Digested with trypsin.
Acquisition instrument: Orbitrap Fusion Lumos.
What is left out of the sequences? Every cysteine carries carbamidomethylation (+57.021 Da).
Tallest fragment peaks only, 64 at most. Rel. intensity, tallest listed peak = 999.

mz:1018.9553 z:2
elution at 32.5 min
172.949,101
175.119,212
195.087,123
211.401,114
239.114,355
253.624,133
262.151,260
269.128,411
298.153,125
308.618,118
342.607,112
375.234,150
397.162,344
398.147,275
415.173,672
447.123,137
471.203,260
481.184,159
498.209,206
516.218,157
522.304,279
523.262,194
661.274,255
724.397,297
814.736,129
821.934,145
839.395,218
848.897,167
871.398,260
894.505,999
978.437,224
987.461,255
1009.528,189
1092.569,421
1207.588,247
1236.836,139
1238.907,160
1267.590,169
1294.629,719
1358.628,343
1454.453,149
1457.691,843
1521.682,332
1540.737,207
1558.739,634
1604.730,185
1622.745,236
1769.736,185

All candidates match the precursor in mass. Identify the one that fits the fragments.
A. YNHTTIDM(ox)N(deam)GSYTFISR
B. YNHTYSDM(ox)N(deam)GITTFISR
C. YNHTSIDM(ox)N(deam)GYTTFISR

B fits best.

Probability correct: 0.99
Fragment assignments:
mz,ion
175.119,y1
239.114,internal HT
262.151,y2
375.234,y3
397.162,b3-H2O
398.147,b3-NH3
415.173,b3
498.209,b4-H2O
516.218,b4
522.304,y4
661.274,b5-H2O
724.397,y6
871.398,y15-H2O^2
894.505,y8
1009.528,y9
1092.569,y10-CH4SO
1207.588,y11-CH4SO
1294.629,y12-CH4SO
1358.628,y12
1457.691,y13-CH4SO
1521.682,y13
1558.739,y14-CH4SO
1604.730,y14-H2O
1622.745,y14